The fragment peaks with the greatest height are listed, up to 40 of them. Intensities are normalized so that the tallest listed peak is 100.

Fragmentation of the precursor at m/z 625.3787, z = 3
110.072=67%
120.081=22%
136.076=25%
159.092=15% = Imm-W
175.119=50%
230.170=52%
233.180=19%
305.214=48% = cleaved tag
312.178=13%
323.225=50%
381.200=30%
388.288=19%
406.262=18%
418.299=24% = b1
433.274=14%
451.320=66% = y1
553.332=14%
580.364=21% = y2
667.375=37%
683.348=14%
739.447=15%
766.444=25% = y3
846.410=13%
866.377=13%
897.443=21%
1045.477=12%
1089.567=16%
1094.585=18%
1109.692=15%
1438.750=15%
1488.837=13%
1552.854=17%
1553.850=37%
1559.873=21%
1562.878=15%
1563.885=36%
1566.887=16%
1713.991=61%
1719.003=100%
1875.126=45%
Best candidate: (tmtpro)-LK(tmtpro)EEWEK(tmtpro) [0.90]
Molecular formula: C68[13C]21H143N13[15N]6O23
Calculated monoisotopic mass: 1873.1131 Da
Precursor mass error: +0.6 ppm
Share of listed intensity explained: 17%
Protein match: LIM and calponin homology domains-containing protein 1 (LIMCH1, Q9UPQ0)
Residues: 799-805
Species: Homo sapiens
Neutral mass: 1873.114 Da

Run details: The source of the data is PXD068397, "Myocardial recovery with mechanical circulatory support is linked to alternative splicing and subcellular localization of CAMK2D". Sample: Homo sapiens. The digesting enzyme was trypsin. The instrument in this experiment was Q Exactive HF-X. Where isotope peaks gave a fragment's charge, it was converted to its singly charged m/z.